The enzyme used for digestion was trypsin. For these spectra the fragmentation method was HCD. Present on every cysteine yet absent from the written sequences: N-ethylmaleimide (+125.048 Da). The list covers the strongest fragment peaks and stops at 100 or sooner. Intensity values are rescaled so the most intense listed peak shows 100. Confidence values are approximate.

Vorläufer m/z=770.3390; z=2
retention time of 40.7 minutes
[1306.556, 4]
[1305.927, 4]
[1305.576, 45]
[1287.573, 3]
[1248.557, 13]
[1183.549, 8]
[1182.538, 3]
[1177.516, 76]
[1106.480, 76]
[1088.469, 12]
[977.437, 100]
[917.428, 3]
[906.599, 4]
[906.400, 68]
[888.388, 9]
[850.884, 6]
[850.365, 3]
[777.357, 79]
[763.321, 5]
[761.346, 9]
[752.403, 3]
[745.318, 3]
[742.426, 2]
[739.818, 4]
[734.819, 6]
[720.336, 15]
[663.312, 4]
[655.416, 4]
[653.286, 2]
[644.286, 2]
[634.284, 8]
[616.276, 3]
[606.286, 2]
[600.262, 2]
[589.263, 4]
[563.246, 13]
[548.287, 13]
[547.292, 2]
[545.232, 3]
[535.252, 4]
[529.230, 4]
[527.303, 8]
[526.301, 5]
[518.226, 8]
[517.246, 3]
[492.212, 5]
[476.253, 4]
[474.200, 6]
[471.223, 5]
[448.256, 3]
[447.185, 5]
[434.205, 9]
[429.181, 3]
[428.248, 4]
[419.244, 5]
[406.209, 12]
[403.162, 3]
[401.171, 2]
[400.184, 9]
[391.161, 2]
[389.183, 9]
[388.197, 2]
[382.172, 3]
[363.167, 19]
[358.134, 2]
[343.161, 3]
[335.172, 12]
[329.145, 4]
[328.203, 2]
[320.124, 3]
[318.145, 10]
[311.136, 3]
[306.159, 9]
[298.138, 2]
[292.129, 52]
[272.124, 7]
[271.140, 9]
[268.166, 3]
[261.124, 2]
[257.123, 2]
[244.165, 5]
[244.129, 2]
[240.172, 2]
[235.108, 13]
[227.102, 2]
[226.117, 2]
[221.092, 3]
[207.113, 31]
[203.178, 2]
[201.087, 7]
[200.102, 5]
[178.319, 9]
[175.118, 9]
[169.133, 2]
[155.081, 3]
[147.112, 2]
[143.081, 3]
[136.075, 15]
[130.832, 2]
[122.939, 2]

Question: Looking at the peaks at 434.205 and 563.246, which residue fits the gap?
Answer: The gap amounts to 129.041; the matching residue is glutamate (E) at residue mass 129.043.

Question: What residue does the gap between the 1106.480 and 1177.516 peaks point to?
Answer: Gap 71.036: alanine (A), residue mass 71.037.

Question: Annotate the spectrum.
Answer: y9 977.437; y7 777.357; y10 1106.480; y11 1177.516; y8 906.400; b3 292.129; y13 1305.576; a2 207.113; b4 363.167; immonium Y 136.075; y6 720.336; b2 235.108; b6 563.246; y4 548.287; y12 1248.557; y10-H2O 1088.469; a5 406.209; a4 335.172; y2 306.159; y8-H2O 888.388; b5 434.205; y1 175.118; y7^2 389.183; b7 634.284; int. AE 201.087; int. AAE 272.124; y14^2 734.819; int. GAA 200.102; y3 419.244; b8 763.321; int. GAAE 329.145; y11^2 589.263; a6 535.252; y5 663.312; b6-H2O 545.232; int. YG 221.092; int. AAEA 343.161; b7-H2O 616.276; int. AA 143.081; b8-H2O 745.318; y13-H2O 1287.573; y13-H2O^2 644.286; y13^2 653.286; a7 606.286

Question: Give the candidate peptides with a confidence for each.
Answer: AYGAAEAEGGDEIMR
Probability: 99%
Competing matches: n/a

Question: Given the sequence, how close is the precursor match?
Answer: Theoretical m/z 770.3408; mass error -2.4 ppm.

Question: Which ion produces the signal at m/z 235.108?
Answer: Identity of m/z 235.108: b2 - the first 2 residues (AY), charge 1+.